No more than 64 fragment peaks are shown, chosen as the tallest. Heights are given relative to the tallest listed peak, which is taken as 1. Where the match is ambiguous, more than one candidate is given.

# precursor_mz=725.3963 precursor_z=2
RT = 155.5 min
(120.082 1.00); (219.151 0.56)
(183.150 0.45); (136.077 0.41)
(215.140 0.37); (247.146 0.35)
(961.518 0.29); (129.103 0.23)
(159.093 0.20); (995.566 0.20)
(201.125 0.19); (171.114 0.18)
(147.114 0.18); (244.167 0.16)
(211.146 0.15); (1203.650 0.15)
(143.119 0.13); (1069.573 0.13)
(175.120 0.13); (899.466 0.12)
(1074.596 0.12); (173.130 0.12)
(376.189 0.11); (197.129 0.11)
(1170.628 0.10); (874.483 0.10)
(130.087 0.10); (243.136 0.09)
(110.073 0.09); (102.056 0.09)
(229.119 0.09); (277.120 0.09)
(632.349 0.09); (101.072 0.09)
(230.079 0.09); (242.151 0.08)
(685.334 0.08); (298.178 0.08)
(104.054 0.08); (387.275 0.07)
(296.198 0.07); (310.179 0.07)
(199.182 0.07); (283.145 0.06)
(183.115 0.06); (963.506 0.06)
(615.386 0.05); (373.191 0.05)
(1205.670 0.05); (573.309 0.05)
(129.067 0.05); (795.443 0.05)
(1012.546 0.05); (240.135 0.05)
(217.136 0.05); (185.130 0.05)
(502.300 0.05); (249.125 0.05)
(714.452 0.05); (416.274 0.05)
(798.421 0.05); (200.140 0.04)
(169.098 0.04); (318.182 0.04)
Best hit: VFEISC[+57.0215]VLDVIR
P(correct): 0.99
Formula: C65H108N16O19S
Intensity explained: 36%
Source protein: Cation-transporting ATPase (CAALFM_C202490CA, A0A1D8PGL4)
Location: 1086-1097
Organism: Candida albicans
Residues whose order the peaks leave open: V1-F2, V10-I11
Explained peaks:
175.120  y1
387.275  y3
502.300  y4
615.386  y5
714.452  y6
874.483  y7
961.518  y8
1074.596  y9
1203.650  y10
247.146  b2
376.189  b3
219.151  a2
373.191  int. C[+57.0215]VL
102.056  imm E
120.082  imm F

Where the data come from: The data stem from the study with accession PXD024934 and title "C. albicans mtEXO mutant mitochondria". Organism of origin: Candida albicans. Recorded for this sample: material: isolated mitochondria; extract: FASP trypsin digest. The protease here was trypsin. The spectra come from LTQ Orbitrap Elite, and fragmentation was by HCD.